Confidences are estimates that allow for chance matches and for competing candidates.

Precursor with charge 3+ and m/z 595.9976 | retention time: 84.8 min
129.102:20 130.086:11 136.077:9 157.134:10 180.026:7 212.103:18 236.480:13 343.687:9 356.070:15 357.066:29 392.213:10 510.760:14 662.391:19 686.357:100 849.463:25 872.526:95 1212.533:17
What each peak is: 662.39 y(6); 872.53 y(8) +PI; 686.36 b(6); 343.69 b(6)++; 392.21 b(7)++ +P; 129.10 y(1)-H2O; 130.09 y(1)-NH3; 212.10 int NP
Candidate: LRSQSNPMPIIMVTAK
Chance of being right: 90%
Modified residues: none
Formula: C77H136N22O22S2
Share of listed intensity explained: 67%
Bond coverage: 4 of 15

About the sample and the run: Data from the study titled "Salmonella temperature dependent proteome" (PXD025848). The analysed material came from Salmonella enterica subsp. enterica serovar Typhimurium str. 14028S. Sample conditions: strain: 14028s (NCTC 12023); genotype: wild type; material: whole cell lysate; treatment: growth temperature 20 °C; medium: LB medium. The proteins had been digested by trypsin. Measurements were performed with Q Exactive as the instrument.